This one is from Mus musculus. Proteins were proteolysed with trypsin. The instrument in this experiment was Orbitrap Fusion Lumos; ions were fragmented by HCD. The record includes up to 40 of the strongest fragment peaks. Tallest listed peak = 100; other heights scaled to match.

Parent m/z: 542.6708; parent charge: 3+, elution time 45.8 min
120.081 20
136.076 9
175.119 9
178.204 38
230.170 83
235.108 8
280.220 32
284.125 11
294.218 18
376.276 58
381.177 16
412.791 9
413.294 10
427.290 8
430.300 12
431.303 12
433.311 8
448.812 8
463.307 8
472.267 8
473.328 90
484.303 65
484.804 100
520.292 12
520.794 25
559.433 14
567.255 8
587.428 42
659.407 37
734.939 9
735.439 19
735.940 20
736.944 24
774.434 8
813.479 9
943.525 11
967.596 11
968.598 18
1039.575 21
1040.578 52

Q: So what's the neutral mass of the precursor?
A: A neutral mass of 1624.991 Da follows from (m/z − 1.00728) × 3.

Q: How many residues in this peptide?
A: 8 residues.

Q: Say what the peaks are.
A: [(376.28, "y1 +K[+229.1629]"), (473.33, "y2 +P"), (659.41, "y3 +W"), (774.43, "y4 +D"), (1039.58, "y7 +PPA"), (520.29, "y7(2+)"), (587.43, "b1 +[+229.1629]-K[+229.1629]"), (294.22, "b1(2+)"), (967.60, "b5"), (484.30, "b5(2+)"), (559.43, "a1"), (284.13, "PAD internal"), (381.18, "PPAD internal"), (567.26, "PPADW internal"), (230.17, "intact tag")]

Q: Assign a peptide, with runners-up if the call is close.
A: [+229.1629]-K[+229.1629]PPADWPK[+229.1629]
Confidence in the match: 99%

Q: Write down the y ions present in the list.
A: y1, y2, y3, y4 and y7.

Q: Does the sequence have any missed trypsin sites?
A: Missed cleavages: none.